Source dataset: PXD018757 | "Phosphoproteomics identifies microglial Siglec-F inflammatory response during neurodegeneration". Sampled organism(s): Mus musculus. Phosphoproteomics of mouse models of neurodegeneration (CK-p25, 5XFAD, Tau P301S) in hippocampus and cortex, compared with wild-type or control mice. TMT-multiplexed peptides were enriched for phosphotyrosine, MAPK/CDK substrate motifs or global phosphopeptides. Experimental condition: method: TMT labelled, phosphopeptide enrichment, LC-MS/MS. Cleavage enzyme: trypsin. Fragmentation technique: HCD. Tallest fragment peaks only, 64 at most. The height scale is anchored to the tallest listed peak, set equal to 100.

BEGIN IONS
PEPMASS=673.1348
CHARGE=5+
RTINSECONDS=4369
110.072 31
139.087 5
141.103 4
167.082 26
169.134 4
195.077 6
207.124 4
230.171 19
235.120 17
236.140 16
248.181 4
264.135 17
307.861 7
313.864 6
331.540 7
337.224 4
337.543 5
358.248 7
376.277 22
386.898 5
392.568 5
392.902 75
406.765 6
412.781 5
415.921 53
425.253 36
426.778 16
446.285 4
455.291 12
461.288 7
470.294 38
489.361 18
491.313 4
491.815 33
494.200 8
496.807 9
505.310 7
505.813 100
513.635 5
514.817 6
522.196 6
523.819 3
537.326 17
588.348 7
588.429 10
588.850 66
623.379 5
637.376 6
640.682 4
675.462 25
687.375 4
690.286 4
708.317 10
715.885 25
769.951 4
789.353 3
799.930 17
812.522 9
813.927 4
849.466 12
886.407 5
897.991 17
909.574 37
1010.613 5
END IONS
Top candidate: [TMT6plex]-QK[TMT6plex]HSAPS[Phospho]PPVS[Phospho]VGS[Phospho]EEHPHSVLK[TMT6plex]
Probability: 0.98
PTMs: a TMT 6/10/11-plex tag on the N-terminus, a TMT 6/10/11-plex tag on K2, phosphorylation on S7, phosphorylation on S11, phosphorylation on S14 and a TMT 6/10/11-plex tag on K23; Monoisotopic mass: 3360.6279 Da; Backbone bonds with an ion: 12 of 22; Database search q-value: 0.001; Taxon: Mus musculus
Fragment annotation:
ion	m/z
y1	376.277
y2	489.361
y3	588.429
y4	675.462
y5	812.522
y5++	406.765
y6	909.574
y6++	455.291
y7++	523.819
y8++	588.348
y8+++	392.568
b2++	358.248
b3++	426.778
b4++	470.294
b4+++	313.864
b5	1010.613
b5++	505.813
b5+++	337.543
y6-H2O++	446.285
y7-H2O++	514.817
y10-H3PO4++	687.375
y11-H3PO4++	715.885
b4-H2O++	461.288
b5-H2O++	496.807
b7-H3PO4++	588.850
b8-H3PO4++	637.376
int. HP-CO	207.124
int. HP	235.120
immonium H	110.072
intact tag	230.171